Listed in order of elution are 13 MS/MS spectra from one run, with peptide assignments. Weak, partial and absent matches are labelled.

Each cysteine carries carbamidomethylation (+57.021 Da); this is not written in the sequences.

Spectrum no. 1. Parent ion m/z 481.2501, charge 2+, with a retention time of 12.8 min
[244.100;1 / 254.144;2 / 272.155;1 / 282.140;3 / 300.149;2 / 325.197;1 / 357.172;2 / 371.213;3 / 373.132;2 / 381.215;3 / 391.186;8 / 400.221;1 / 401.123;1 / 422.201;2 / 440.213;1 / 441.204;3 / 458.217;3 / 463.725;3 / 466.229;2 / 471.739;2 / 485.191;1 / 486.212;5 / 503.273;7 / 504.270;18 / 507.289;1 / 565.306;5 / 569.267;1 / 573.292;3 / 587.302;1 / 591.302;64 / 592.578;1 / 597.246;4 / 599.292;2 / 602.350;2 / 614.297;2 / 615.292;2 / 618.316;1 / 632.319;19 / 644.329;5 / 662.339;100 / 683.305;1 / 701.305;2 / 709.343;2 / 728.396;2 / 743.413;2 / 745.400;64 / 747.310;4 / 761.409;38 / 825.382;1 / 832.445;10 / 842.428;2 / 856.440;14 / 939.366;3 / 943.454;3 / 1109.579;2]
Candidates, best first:
1) EAVASITDR, probability 0.99
Monoisotopic mass: 960.4876 Da
Intensity explained: 60%
Cleavages seen: 6 of 8
Residues whose order the peaks leave open: T7-R9
Interpreted peaks:
mz,ion
391.186,y(3)
504.270,y(4)
591.302,y(5)
662.339,y(6)
761.409,y(7)
381.215,y(7)++
832.445,y(8)
300.149,b(3)
458.217,b(5)
573.292,y(5)-H2O
644.329,y(6)-H2O
743.413,y(7)-H2O
282.140,b(3)-H2O
440.213,b(5)-H2O
272.155,a(3)
Probably mixed in: SQLENELK, charge 2, m/z 480.75; its peaks: y(4) 503.273, y(5) 632.319, b(6) 701.305, y(6) 745.400

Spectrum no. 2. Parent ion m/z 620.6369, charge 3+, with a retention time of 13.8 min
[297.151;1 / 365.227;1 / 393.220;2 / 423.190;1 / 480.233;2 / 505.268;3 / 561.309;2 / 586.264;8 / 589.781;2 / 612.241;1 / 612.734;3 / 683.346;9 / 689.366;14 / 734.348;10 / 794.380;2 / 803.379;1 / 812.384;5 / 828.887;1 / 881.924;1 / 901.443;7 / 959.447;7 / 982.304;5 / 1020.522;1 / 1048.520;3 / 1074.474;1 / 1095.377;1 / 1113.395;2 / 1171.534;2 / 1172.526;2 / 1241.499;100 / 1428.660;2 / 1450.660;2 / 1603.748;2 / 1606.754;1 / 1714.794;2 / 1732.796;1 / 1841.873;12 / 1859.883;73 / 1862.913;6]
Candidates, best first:
1) VGVHPAQPDFEGGHEVGK, probability 0.99
Monoisotopic mass: 1858.8962 Da
Intensity explained: 52%
Cleavages seen: 9 of 17
Residues whose order the peaks leave open: V1-H4, P5-A6, G12-H14, E15-V16, G17-K18
Interpreted peaks:
mz,ion
683.346,y(7)
812.384,y(8)
959.447,y(9)
480.233,y(9)++
1074.474,y(10)
1171.534,y(11)
586.264,y(11)++
734.348,y(14)++
393.220,b(4)
561.309,b(6)
689.366,b(7)
901.443,b(9)
1048.520,b(10)
1428.660,b(14)
828.887,b(16)++
794.380,y(8)-H2O
1450.660,y(14)-NH3
365.227,a(4)
1020.522,a(10)
1859.883,p
297.151,int(PAQ)

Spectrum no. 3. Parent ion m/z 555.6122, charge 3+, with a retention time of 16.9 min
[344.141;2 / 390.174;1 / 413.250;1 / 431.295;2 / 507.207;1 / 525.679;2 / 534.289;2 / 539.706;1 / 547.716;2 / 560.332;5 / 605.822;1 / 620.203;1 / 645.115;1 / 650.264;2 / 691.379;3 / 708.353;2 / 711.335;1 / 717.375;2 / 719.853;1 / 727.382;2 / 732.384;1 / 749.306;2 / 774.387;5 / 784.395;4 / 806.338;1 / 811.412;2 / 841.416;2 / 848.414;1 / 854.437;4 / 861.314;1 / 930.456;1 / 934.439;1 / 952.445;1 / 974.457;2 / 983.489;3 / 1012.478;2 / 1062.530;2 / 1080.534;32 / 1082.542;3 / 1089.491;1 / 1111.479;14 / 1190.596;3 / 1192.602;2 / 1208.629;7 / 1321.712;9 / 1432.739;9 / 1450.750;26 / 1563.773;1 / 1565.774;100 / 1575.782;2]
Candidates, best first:
1) VDELKPEYMEVGKK, probability 0.90
Monoisotopic mass: 1663.8491 Da
Intensity explained: 76%
Cleavages seen: 10 of 13
Residues whose order the peaks leave open: V11-K14
Interpreted peaks:
mz,ion
431.295,y(4)
560.332,y(5)
691.379,y(6)
854.437,y(7)
983.489,y(8)
1080.534,y(9)
1208.629,y(10)
1321.712,y(11)
1450.750,y(12)
1565.774,y(13)
344.141,b(3)
811.412,b(7)
1062.530,y(9)-H2O
1432.739,y(12)-H2O
717.375,y(12)-NH3++
774.387,y(13)-H2O++

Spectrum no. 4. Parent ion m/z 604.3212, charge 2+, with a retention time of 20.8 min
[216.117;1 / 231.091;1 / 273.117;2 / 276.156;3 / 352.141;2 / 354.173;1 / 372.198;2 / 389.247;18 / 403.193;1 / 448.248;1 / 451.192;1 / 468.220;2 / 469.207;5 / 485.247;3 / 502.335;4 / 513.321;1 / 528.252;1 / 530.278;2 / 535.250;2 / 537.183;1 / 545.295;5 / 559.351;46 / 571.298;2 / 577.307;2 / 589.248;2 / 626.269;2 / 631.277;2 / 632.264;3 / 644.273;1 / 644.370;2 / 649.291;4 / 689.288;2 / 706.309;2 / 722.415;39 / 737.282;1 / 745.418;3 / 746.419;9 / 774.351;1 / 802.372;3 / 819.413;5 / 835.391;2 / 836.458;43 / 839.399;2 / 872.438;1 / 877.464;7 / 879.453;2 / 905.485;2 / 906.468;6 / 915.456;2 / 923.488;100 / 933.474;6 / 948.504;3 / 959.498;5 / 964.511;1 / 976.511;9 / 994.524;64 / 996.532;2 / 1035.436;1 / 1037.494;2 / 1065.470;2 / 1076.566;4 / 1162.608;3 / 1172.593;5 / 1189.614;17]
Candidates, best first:
1) GGVASNYGIITR, probability 0.99
Monoisotopic mass: 1206.6357 Da
Intensity explained: 75%
Cleavages seen: 7 of 11
Residues whose order the peaks leave open: G1-V3, I10-R12
Interpreted peaks:
mz,ion
389.247,y(3)
502.335,y(4)
559.351,y(5)
722.415,y(6)
836.458,y(7)
923.488,y(8)
994.524,y(9)
649.291,b(7)
706.309,b(8)
905.485,y(8)-H2O
906.468,y(8)-NH3
976.511,y(9)-H2O
1076.566,y(10)-NH3
354.173,b(5)-H2O
468.220,b(6)-H2O
469.207,b(6)-NH3
631.277,b(7)-H2O
632.264,b(7)-NH3
689.288,b(8)-NH3
802.372,b(9)-NH3
915.456,b(10)-NH3
273.117,int(ASN)

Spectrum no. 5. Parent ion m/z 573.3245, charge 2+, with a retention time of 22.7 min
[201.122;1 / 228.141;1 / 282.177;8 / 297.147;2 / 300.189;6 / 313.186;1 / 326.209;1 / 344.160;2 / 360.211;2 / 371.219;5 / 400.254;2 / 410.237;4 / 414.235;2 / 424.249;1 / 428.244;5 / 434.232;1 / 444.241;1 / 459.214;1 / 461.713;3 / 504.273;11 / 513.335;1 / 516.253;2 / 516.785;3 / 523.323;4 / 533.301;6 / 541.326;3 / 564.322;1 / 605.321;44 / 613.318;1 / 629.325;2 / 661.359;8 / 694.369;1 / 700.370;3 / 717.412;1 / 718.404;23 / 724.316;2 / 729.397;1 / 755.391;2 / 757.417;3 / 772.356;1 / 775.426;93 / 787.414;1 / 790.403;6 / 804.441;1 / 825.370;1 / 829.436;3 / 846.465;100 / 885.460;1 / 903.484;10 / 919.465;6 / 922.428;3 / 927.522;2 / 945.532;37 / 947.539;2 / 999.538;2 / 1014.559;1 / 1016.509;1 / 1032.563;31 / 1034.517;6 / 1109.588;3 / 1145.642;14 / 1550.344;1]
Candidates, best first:
1) ISVAGITSGNVK, probability 0.99
Monoisotopic mass: 1144.6452 Da
Intensity explained: 81%
Cleavages seen: 8 of 11
Residues whose order the peaks leave open: S8-V11
Interpreted peaks:
mz,ion
504.273,y(5)
605.321,y(6)
718.404,y(7)
775.426,y(8)
846.465,y(9)
945.532,y(10)
1032.563,y(11)
516.785,y(11)++
201.122,b(2)
300.189,b(3)
428.244,b(5)
541.326,b(6)
999.538,b(11)
757.417,y(8)-H2O
829.436,y(9)-NH3
927.522,y(10)-H2O
1014.559,y(11)-H2O
282.177,b(3)-H2O
410.237,b(5)-H2O
523.323,b(6)-H2O
400.254,a(5)
513.335,a(6)
564.322,p-H2O++
1145.642,p

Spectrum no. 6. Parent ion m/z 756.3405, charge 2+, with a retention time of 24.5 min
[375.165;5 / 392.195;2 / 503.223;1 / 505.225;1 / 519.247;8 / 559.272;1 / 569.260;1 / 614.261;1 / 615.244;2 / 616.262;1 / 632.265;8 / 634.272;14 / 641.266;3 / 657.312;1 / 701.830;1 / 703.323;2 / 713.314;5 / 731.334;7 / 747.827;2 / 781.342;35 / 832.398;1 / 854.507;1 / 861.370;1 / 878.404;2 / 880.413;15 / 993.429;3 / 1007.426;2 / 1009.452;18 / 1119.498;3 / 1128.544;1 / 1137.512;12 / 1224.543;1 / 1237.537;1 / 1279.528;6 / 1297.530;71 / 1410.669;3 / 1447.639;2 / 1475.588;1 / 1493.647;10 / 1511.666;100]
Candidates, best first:
1) TLCQEVFDGTGER, probability 0.99
Monoisotopic mass: 1510.6722 Da
Intensity explained: 91%
Cleavages seen: 7 of 12
Residues whose order the peaks leave open: T1-L2, G9-R13
Interpreted peaks:
mz,ion
519.247,y(5)
634.272,y(6)
781.342,y(7)
880.413,y(8)
1009.452,y(9)
505.225,y(9)++
1137.512,y(10)
569.260,y(10)++
1297.530,y(11)
375.165,b(3)
503.223,b(4)
632.265,b(5)
731.334,b(6)
878.404,b(7)
993.429,b(8)
616.262,y(6)-H2O
1119.498,y(10)-H2O
1279.528,y(11)-H2O
614.261,b(5)-H2O
615.244,b(5)-NH3
713.314,b(6)-H2O
861.370,b(7)-NH3
747.827,p-NH3++
1511.666,p

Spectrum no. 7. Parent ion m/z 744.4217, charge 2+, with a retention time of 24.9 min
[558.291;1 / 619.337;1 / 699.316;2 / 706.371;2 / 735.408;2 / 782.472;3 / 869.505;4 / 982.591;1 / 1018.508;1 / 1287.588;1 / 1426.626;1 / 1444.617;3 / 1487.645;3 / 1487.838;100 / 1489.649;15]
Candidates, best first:
1) KTFEISPQSPIIK, probability 0.90
Monoisotopic mass: 1486.8395 Da
Intensity explained: 82%
Cleavages seen: 5 of 12
Residues whose order the peaks leave open: K1-E4, P7-S9, I11-K13
Interpreted peaks:
mz,ion
782.472,y(7)
869.505,y(8)
982.591,y(9)
619.337,b(5)
706.371,b(6)
1018.508,b(9)
558.291,b(10)++
735.408,p-H2O++
1487.838,p

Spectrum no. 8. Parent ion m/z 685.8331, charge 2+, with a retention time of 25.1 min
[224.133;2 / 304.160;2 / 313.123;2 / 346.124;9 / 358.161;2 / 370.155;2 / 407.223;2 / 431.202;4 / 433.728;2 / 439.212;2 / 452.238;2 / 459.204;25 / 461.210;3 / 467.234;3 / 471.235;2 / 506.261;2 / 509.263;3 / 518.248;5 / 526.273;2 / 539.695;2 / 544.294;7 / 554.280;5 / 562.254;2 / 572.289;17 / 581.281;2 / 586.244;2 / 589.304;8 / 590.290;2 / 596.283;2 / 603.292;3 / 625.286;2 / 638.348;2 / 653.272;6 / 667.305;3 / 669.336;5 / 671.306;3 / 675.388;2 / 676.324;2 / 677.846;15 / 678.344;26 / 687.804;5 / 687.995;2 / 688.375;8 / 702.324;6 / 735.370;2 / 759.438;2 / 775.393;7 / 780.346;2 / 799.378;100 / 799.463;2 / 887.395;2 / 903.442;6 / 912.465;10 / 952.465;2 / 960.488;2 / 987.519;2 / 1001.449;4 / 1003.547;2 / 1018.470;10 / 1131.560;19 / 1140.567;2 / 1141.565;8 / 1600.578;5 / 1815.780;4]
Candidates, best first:
1) TEDLLPPDDVEK, probability 0.90
Monoisotopic mass: 1369.6613 Da
Intensity explained: 48%
Cleavages seen: 5 of 11
Residues whose order the peaks leave open: T1-E2, P7-K12
Interpreted peaks:
mz,ion
702.324,y(6)
799.378,y(7)
912.465,y(8)
1140.567,y(10)
346.124,b(3)
459.204,b(4)
572.289,b(5)
669.336,b(6)
554.280,b(5)-H2O
544.294,a(5)
358.161,int(EDL)
653.272,int(PPDDVE)

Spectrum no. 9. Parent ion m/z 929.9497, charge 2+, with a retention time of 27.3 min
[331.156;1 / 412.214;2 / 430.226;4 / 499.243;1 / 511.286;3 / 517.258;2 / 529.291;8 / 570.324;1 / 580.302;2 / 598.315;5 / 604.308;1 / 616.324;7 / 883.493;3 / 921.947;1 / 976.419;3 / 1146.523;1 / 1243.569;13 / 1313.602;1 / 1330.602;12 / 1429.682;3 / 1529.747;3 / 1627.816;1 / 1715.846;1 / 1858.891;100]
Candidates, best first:
1) SGSVVVSPGLDEEGEIER, probability 0.90
Monoisotopic mass: 1857.8956 Da
Intensity explained: 93%
Cleavages seen: 8 of 17
Residues whose order the peaks leave open: S1-S3, G9-L10, D11-G14, E15-R18
Interpreted peaks:
mz,ion
976.419,y(8)
1146.523,y(10)
1243.569,y(11)
1330.602,y(12)
1429.682,y(13)
1627.816,y(15)
331.156,b(4)
430.226,b(5)
529.291,b(6)
616.324,b(7)
883.493,b(10)
1313.602,b(14)
412.214,b(5)-H2O
511.286,b(6)-H2O
598.315,b(7)-H2O
1858.891,p

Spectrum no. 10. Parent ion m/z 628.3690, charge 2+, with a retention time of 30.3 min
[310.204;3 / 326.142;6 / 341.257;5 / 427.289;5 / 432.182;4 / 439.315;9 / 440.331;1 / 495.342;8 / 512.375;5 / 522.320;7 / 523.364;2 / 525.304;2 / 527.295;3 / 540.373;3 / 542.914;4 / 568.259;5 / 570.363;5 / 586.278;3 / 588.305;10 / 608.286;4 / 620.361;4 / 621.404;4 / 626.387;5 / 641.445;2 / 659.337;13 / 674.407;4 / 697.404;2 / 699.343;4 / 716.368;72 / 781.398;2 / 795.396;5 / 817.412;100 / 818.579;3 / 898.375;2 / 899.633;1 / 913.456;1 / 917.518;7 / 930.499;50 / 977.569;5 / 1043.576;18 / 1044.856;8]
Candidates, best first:
1) VILITGAAGDLGR, probability 0.99
Monoisotopic mass: 1254.7296 Da
Intensity explained: 68%
Cleavages seen: 6 of 12
Residues whose order the peaks leave open: V1-I2, A8-R13
Interpreted peaks:
mz,ion
588.305,y(6)
659.337,y(7)
716.368,y(8)
817.412,y(9)
930.499,y(10)
1043.576,y(11)
540.373,b(5)
699.343,y(8)-NH3
913.456,y(10)-NH3
512.375,a(5)

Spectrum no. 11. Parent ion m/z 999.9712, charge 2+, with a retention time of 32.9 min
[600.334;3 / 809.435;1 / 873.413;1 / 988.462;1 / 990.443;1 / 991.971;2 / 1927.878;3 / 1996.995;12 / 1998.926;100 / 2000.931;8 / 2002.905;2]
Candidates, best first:
1) APPSAMDDLLGESDPEINK, probability 0.60
Interpreted peaks:
mz,ion
600.334,y(5)
988.462,y(9)
1927.878,y(18)
1998.926,p

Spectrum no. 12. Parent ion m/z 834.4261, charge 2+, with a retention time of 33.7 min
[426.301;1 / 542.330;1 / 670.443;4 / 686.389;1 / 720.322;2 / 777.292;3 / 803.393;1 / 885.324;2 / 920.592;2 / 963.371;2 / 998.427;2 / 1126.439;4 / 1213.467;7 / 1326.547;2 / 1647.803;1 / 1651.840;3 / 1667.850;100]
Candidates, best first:
1) [-17.0265]-QYTENEHLPLISIK, probability 0.60
Interpreted peaks:
mz,ion
670.443,y(6)
920.592,y(8)
885.324,b(7)
998.427,b(8)

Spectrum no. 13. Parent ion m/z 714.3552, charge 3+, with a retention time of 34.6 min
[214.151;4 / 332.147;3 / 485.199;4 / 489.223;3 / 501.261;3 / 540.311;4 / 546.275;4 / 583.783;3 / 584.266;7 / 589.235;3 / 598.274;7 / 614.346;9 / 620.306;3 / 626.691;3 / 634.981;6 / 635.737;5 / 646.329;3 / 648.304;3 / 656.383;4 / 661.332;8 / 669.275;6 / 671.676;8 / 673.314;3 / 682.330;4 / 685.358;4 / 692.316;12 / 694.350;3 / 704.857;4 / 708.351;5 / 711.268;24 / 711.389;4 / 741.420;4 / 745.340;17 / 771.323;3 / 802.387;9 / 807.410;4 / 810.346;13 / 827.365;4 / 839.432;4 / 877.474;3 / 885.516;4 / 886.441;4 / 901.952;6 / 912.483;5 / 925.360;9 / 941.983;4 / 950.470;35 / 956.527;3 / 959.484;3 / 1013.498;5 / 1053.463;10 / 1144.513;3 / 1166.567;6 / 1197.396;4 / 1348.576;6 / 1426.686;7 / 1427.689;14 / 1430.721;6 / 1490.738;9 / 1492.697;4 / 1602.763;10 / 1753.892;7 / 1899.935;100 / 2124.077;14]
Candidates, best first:
1) QIPSILSYVDGEELHGGQAK, probability 0.90
Monoisotopic mass: 2140.0800 Da
Intensity explained: 38%
Cleavages seen: 7 of 19
Residues whose order the peaks leave open: S4-I5, S7-Y8, V9-E12, E13-K20
Interpreted peaks:
mz,ion
839.432,y(8)
620.306,y(12)++
745.340,y(14)++
1602.763,y(15)
901.952,y(17)++
1899.935,y(18)
950.470,y(18)++
671.676,y(19)+++
214.151,a(2)
708.351,p-H2O+++

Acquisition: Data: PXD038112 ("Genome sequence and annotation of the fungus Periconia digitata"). The biological source of the sample is Periconia digitata. Mycelium ground in liquid nitrogen, sequential Tris/NaCl/urea/guanidine extraction, reduction, alkylation, trypsin digestion, C18 cleanup; nanoUHPLC timsTOF Pro PASEF DDA, Aurora C18 column, 57 min gradient. Experimental condition: strain: Y3 (CNCM I-4278); material: mycelium. Peptides were generated by digestion with trypsin. Data were collected on timsTOF Pro.